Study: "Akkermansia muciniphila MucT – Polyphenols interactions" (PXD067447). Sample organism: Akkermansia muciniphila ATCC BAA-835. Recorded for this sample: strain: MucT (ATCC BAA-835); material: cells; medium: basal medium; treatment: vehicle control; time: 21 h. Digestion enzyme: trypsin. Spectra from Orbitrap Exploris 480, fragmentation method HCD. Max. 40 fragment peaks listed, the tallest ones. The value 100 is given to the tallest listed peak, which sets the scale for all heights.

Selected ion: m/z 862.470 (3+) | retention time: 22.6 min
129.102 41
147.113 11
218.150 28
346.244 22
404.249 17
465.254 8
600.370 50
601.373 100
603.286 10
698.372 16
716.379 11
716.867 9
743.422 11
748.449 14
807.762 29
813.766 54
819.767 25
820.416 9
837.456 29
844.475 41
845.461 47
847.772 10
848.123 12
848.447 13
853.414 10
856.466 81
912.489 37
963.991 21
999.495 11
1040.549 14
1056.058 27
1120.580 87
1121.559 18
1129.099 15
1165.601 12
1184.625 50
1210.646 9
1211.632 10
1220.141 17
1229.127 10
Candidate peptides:
#1 VRVVTANGDQLGVMNTRDALEKAK (confidence 90%)
Modified residues: none; Elemental formula: C108H189N35O36S; Monoisotopic mass: 2584.3755 Da; Share of listed intensity explained: 47%; Backbone bonds with an ion: 9 of 23; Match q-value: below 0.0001; From protein: Translation initiation factor IF-3 (infC, B2UMJ5); Location: 32-55; Taxon: Akkermansia muciniphila; Measured neutral mass: 2584.388 Da
Ion assignments: [(147.11, "y1 +K"), (218.15, "y2 +A"), (346.24, "y3 +K"), (837.46, "y15^2"), (1165.60, "y22^2"), (912.49, "b9"), (1040.55, "b10 +Q"), (1210.65, "b12 +LG"), (963.99, "b18^2"), (1056.06, "b20^2 +AL"), (1120.58, "b21^2 +E"), (1184.63, "b22^2 +K"), (1220.14, "b23^2 +A"), (129.10, "y1-H2O"), (1211.63, "b23-NH3^2"), (856.47, "precursor-H2O^3")]